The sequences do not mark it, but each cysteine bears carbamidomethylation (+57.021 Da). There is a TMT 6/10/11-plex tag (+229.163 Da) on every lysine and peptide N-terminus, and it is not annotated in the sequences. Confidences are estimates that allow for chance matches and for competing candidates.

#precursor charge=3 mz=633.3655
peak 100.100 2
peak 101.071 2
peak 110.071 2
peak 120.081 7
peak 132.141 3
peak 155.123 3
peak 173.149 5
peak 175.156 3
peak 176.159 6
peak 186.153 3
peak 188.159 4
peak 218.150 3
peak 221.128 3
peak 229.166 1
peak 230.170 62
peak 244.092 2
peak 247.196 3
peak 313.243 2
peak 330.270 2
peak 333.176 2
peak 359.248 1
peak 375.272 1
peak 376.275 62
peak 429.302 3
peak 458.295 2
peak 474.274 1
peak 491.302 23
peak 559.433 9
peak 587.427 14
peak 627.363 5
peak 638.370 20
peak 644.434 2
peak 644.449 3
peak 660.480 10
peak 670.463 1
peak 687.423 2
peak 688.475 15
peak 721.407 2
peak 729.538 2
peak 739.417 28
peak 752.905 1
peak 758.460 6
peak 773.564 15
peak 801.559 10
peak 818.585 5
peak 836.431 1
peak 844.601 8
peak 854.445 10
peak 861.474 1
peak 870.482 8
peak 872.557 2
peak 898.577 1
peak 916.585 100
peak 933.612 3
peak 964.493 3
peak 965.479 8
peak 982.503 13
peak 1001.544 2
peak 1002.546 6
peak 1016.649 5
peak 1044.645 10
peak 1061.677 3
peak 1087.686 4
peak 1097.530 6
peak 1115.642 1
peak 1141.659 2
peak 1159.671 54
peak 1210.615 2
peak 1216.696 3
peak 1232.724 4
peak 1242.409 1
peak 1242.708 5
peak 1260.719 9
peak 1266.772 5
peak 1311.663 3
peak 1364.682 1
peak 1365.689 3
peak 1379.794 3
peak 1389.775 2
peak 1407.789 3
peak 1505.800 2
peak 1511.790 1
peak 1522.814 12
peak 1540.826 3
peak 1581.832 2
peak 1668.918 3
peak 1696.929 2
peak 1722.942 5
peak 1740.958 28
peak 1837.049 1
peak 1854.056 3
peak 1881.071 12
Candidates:
#1 KTLDQDTFDK (confidence 99%)
Mods: only the fixed ones | Precursor error: -1.0 ppm | Intensity explained: 75% | Backbone bonds with an ion: 9 of 9 | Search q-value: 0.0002 | Protein's organism: Staphylococcus aureus | Neutral mass: 1897.075 Da | Order not fixed by the main ion series: none
Peak identities: 101.07 imm(Q), 120.08 imm(F), 230.17 cleaved tag, 244.09 int DQ, 359.25 y1-NH3, 376.28 y1, 474.27 y2-NH3, 491.30 y2, 559.43 a1, 587.43 b1, 627.36 precursor-H2O 3+, 638.37 y3, 660.48 a2, 670.46 b2-H2O, 688.48 b2, 721.41 y4-H2O, 739.42 y4, 752.91 b9-H2O 2+, 773.56 a3, 801.56 b3, 836.43 y5-H2O, 854.45 y5, 898.58 b4-H2O, 916.59 b4, 964.49 y6-H2O, 965.48 y6-NH3, 982.50 y6, 1016.65 a5, 1044.65 b5, 1097.53 y7, 1141.66 b6-H2O, 1159.67 b6, 1210.62 y8, 1232.72 a7, 1242.71 b7-H2O, 1260.72 b7, 1311.66 y9, 1379.79 a8, 1389.78 b8-H2O, 1407.79 b8, 1505.80 b9-NH3, 1522.81 b9

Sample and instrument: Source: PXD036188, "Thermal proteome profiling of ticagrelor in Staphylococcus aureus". Species of origin: Staphylococcus aureus. Recorded for this sample: tmt mix: ticagrelor doses and temperatures (2D thermal proteome profiling). Digestion: trypsin. Spectra were acquired on Q Exactive.